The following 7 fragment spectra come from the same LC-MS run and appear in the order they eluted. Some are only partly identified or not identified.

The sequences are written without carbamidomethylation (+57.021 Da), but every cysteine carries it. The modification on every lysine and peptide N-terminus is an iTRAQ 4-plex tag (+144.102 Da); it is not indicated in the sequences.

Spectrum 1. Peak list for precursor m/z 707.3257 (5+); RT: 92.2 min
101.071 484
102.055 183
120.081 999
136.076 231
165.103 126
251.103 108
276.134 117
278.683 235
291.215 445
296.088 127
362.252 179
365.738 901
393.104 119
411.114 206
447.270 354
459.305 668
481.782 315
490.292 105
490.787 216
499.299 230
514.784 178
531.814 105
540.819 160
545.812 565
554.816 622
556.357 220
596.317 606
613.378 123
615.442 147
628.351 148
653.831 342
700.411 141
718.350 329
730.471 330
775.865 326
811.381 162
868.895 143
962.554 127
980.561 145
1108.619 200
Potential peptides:
- KVVDYSQFQES[Phospho]DDADEDYGRDSGPPAK with an M+2 precursor (very likely, 95%)
Modifications: phosphorylation on S11 | Explained intensity: 90% | Bond coverage: 19 of 26 | Protein match: Nuclear ubiquitous casein and cyclin-dependent kinase substrate 1 (Nucks1, Q80XU3) | Residues: 9-35
Peak assignments: {"immonium Q": 101.071, "immonium E": 102.055, "immonium F": 120.081, "immonium Y": 136.076, "internal-YS": 251.103, "internal-QF": 276.134, "y4^2+": 278.683, "y1": 291.215, "y2": 362.252, "b4^2+": 365.738, "b5^2+": 447.270, "y3": 459.305, "b6-H2O^2+": 481.782, "b6^2+": 490.787, "y9^2+": 514.784, "b7-H2O^2+": 545.812, "b7^2+": 554.816, "y4": 556.357, "y10^2+": 596.317, "y5": 613.378, "b3": 615.442, "b8^2+": 628.351, "y11^2+": 653.831, "y6": 700.411, "y12^2+": 718.350, "b4": 730.471, "y13^2+": 775.865, "y14^2+": 811.381, "y15^2+": 868.895, "b6-H2O": 962.554, "b6": 980.561, "b7": 1108.619}

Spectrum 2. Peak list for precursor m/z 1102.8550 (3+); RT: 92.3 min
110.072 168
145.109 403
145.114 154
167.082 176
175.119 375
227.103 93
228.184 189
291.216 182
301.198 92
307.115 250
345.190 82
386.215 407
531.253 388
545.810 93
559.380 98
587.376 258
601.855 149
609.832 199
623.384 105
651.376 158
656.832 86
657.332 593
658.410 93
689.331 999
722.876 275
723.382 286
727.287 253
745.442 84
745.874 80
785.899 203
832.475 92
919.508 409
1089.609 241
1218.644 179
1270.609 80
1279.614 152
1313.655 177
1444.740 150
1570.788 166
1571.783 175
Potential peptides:
- SM[Oxidation]KPPGGESSDLFGS[Phospho]PEEGISSSKPNR with an M+1 precursor (near certain, 99%)
Modifications: oxidation on M2 and phosphorylation on S15 | Explained intensity: 64% | Bond coverage: 12 of 26 | Protein match: Jupiter microtubule associated homolog 2 (Jpt2, Q6PGH2) | Residues: 16-42
Peak assignments: {"tag ion": 145.109, "y1": 175.119, "internal-PE": 227.103, "y3": 386.215, "b3-CH4SO": 587.376, "y10^2+": 609.832, "a3": 623.384, "b3": 651.376, "y4": 658.410, "b11^2+": 689.331, "y12^2+": 722.876, "y12^2+ M+1": 723.382, "y5": 745.442, "b12^2+": 745.874, "y14-H3PO4^2+": 785.899, "y6": 832.475, "y7": 919.508, "y9": 1089.609, "y10": 1218.644, "b11-CH4SO": 1313.655, "y12": 1444.740, "y14-H3PO4": 1570.788, "y14-H3PO4 M+1": 1571.783}

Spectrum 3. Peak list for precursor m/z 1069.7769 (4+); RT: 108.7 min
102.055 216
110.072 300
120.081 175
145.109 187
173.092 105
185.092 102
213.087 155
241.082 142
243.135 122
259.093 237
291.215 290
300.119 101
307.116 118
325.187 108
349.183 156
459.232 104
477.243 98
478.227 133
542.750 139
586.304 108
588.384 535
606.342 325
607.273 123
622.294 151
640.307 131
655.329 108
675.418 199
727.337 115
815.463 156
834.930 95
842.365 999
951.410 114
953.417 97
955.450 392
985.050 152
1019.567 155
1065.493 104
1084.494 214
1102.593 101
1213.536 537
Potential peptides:
- SASSYSDIEEIATPDSSAPSS[Phospho]PKLQHGSTETASPSIK with an M+1 precursor (toss-up, 50%)
- SASSYSDIEEIAT[Phospho]PDSSAPSSPKLQHGSTETASPSIK with an M+1 precursor (long shot, 15%)
- SASSYSDIEEIATPDS[Phospho]SAPSSPKLQHGSTETASPSIK with an M+1 precursor (long shot, 5%)
- other (long shot, 30%)
Peak assignments (best match): {"immonium E": 102.055, "immonium H": 110.072, "tag ion": 145.109, "internal-AT": 173.092, "internal-PS": 185.092, "internal-PD": 213.087, "internal-EE-H2O": 241.082, "internal-IE": 243.135, "internal-EE": 259.093, "y1": 291.215, "internal-PDS": 300.119, "b4-H2O": 459.232, "b4": 477.243, "y4": 588.384, "b5-H2O": 622.294, "b5": 640.307, "y5": 675.418, "b6": 727.337, "b7": 842.365, "b8": 955.450, "y16^2+": 985.050, "y17-H3PO4^2+": 1019.567, "b9": 1084.494, "b10": 1213.536}

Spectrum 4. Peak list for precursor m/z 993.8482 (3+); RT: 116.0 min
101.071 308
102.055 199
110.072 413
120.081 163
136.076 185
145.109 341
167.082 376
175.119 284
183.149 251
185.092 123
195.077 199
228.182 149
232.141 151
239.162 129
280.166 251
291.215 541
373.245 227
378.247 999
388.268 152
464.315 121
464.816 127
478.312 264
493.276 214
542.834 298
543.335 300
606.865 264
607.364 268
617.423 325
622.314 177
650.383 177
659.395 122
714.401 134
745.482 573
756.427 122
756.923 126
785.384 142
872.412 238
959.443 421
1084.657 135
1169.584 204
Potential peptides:
- SLKQPLEQSQTIS[Phospho]PLSSYEDSK with an M+2 precursor (very likely, 90%)
- SLKQPLEQSQT[Phospho]ISPLSSYEDSK with an M+2 precursor (long shot, 10%)
Modifications: phosphorylation on S13 | Explained intensity: 72% | Bond coverage: 16 of 21
Peak assignments (best match): {"immonium Q": 101.071, "immonium E": 102.055, "immonium Y": 136.076, "tag ion": 145.109, "b1": 232.141, "y1": 291.215, "b4^2+": 373.245, "y2": 378.247, "b6^2+": 478.312, "y3": 493.276, "b7^2+": 542.834, "b7^2+ M+1": 543.335, "b8^2+": 606.865, "b8^2+ M+1": 607.364, "b3": 617.423, "y4": 622.314, "b9^2+": 650.383, "b10^2+": 714.401, "b4": 745.482, "b11-NH3^2+": 756.427, "b11-NH3^2+ M+1": 756.923, "y5": 785.384, "y6": 872.412, "y7": 959.443, "b7": 1084.657, "y9": 1169.584}

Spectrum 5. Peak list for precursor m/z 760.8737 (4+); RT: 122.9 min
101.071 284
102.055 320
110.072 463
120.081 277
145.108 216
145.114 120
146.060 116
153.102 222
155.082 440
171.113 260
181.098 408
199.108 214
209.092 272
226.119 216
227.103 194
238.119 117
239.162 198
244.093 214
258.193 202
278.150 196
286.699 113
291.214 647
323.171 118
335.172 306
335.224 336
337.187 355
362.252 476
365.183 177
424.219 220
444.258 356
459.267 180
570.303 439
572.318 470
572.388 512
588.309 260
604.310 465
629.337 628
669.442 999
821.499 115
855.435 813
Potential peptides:
- LGEQGPEPGPTPPQT[Phospho]PT[Phospho]PPSTPPLAK with an M+1 precursor (long shot, 30%)
- LGEQGPEPGPTPPQTPT[Phospho]PPST[Phospho]PPLAK with an M+1 precursor (long shot, 15%)
- LGEQGPEPGPT[Phospho]PPQT[Phospho]PTPPSTPPLAK with an M+1 precursor (long shot, 10%)
- LGEQGPEPGPT[Phospho]PPQTPT[Phospho]PPSTPPLAK with an M+1 precursor (long shot, 10%)
- other (long shot, 35%)
Peak assignments (best match): {"immonium Q": 101.071, "immonium E": 102.055, "tag ion": 145.108, "internal-GP": 155.082, "internal-PT-CO": 171.113, "internal-PT-H2O": 181.098, "internal-PT": 199.108, "internal-PE-H2O": 209.092, "internal-PQ": 226.119, "internal-PE": 227.103, "b1": 258.193, "y4^2+": 286.699, "y1": 291.214, "internal-PPQ": 323.171, "y5^2+": 335.224, "y2": 362.252, "internal-TPPQ": 424.219, "b3": 444.258, "b4": 572.318, "y4": 572.388, "b5": 629.337, "y5": 669.442, "b7": 855.435}

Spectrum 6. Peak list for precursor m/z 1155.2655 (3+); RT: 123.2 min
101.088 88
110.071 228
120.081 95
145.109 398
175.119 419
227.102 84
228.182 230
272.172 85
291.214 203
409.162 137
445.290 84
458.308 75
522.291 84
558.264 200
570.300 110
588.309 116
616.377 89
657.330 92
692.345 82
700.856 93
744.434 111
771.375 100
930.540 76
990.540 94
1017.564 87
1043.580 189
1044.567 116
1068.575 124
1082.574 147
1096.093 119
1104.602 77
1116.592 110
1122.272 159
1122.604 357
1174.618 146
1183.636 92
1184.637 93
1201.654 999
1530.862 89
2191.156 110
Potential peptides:
- S[Phospho]TENVNKMPELSSFGKPSSSVQGTGLIR with an M+1 precursor (very likely, 85%)
- ST[Phospho]ENVNKMPELSSFGKPSSSVQGTGLIR with an M+1 precursor (long shot, 15%)
Modifications: phosphorylation on S1 | Explained intensity: 72% | Bond coverage: 10 of 27 | Protein match: Rho GTPase-activating protein 12 (Arhgap12, Q8C0D4) | Residues: 101-128
Peak assignments (best match): {"immonium F": 120.081, "tag ion": 145.109, "y1": 175.119, "internal-PE": 227.102, "y4": 458.308, "b7-H3PO4^2+": 522.291, "b4-H3PO4": 558.264, "y6": 616.377, "b5-H3PO4": 657.330, "b10-H3PO4^2+": 700.856, "y7": 744.434, "b6-H3PO4": 771.375, "y9": 930.540, "y10": 1017.564, "b7-H3PO4": 1043.580, "b16-H3PO4^2+": 1082.574, "y20^2+": 1096.093, "y11": 1104.602, "prec-H3PO4^3+": 1122.272, "prec-H3PO4^3+ M+1": 1122.604, "b8-H3PO4": 1174.618, "y12-H2O": 1183.636, "y12-NH3": 1184.637, "y12": 1201.654, "y14": 1530.862, "y20": 2191.156}

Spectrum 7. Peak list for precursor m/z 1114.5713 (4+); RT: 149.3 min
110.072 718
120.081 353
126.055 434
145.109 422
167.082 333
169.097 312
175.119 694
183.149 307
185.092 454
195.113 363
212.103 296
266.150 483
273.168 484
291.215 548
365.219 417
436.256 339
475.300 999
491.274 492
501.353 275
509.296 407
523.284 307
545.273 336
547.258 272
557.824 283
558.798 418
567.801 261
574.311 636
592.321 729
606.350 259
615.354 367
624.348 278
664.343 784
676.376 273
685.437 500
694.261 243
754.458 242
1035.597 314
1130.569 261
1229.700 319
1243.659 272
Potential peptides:
- QAFTPSSTM[Oxidation]MEVFLQEKPPAVATSTAAPPPPSS[Phospho]PLPSK with an M+2 precursor (very likely, 85%)
- other (long shot, 15%)
Modifications: oxidation on M9 and phosphorylation on S33 | Explained intensity: 62% | Bond coverage: 8 of 37
Peak assignments: {"immonium F": 120.081, "tag ion": 145.109, "internal-PS-H2O": 167.082, "internal-PA": 169.097, "internal-PS": 185.092, "internal-PP": 195.113, "internal-PPA": 266.150, "b1": 273.168, "y1": 291.215, "internal-PPAV": 365.219, "internal-PPAVA": 436.256, "y3": 475.300, "b3": 491.274, "b4-H2O": 574.311, "b4": 592.321, "y11-H3PO4^2+": 615.354, "y11^2+": 664.343, "y5": 685.437, "y6-H3PO4": 754.458, "y9-H3PO4": 1035.597, "b17^2+": 1130.569, "y11-H3PO4": 1229.700}

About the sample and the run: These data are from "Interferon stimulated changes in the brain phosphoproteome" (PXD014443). Material from Mus musculus was analysed. The sample: material: primary astrocytes; extract: singly phosphorylated peptides; fraction: 2. For digestion, trypsin was used. Instrument for these spectra: Q Exactive.